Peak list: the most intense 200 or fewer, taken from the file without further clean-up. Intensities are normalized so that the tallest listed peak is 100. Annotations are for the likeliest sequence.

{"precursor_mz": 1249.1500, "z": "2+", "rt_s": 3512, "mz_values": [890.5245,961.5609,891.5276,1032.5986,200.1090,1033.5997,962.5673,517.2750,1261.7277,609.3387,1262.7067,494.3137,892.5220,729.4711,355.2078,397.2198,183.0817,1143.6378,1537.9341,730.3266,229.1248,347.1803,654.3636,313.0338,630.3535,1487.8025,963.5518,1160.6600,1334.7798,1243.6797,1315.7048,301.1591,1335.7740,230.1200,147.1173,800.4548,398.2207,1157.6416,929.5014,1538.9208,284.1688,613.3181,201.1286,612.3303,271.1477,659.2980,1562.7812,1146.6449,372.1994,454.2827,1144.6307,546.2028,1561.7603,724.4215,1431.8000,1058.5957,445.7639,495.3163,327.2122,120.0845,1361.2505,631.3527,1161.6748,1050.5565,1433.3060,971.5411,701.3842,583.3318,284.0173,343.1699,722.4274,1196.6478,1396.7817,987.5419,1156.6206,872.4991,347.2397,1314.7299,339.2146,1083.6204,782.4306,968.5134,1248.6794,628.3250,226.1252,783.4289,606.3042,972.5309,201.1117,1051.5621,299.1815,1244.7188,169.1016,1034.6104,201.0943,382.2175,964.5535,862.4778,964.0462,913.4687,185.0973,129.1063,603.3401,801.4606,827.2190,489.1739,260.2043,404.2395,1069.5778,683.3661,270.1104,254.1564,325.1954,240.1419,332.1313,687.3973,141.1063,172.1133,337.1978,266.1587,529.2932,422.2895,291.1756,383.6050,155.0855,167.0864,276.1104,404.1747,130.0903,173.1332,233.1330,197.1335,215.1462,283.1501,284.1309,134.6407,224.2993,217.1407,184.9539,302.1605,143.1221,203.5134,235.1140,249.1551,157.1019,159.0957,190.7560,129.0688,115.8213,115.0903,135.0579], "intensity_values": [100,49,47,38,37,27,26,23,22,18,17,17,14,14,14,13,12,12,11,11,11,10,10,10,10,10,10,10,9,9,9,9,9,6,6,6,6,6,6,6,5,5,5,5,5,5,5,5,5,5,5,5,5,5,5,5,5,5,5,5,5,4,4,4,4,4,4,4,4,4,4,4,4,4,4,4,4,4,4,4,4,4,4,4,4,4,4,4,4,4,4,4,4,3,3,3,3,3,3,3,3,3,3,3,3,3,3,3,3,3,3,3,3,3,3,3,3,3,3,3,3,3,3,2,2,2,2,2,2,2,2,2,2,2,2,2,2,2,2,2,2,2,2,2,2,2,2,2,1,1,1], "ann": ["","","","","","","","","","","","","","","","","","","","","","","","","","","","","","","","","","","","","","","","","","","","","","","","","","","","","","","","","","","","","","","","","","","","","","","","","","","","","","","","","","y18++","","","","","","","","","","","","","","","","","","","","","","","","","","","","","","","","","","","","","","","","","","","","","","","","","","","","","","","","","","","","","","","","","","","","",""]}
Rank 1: PHIDVISMGMLTQAAPALDFSLK[Acetyl], about even, 60% or AQAGLSLHDRRSSGSEESILDLR, less likely, 5% or other, less likely, 35%

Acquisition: The sample is from Homo sapiens. Fragmentation was done with HCD.